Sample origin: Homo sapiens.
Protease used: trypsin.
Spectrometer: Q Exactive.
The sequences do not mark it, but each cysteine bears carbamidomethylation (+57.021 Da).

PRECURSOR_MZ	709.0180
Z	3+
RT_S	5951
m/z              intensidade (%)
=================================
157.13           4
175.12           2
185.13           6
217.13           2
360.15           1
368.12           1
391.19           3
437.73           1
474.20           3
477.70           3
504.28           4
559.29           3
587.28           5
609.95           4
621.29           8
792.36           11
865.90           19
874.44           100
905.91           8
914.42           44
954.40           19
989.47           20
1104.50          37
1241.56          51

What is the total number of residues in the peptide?
Peptide length = 18 residues.

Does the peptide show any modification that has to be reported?
Yes. Modification list: deamidation on N17.

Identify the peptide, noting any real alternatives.
ALLPFDNLHDDPCLLTN[Deamidated]R (prob. 0.95)

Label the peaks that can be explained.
{"a2": 157.13, "y1": 175.12, "b2": 185.13, "PFD internal": 360.15, "HDD internal": 368.12, "y3": 391.19, "y7++": 437.73, "PFDN internal": 474.20, "y4": 504.28, "PFDNL internal": 587.28, "y15+++": 609.95, "y10++": 621.29, "y13++": 792.36, "y14++": 865.90, "y7": 874.44, "y15-NH3++": 905.91, "y15++": 914.42, "y8": 989.47, "y9": 1104.50, "y10": 1241.56}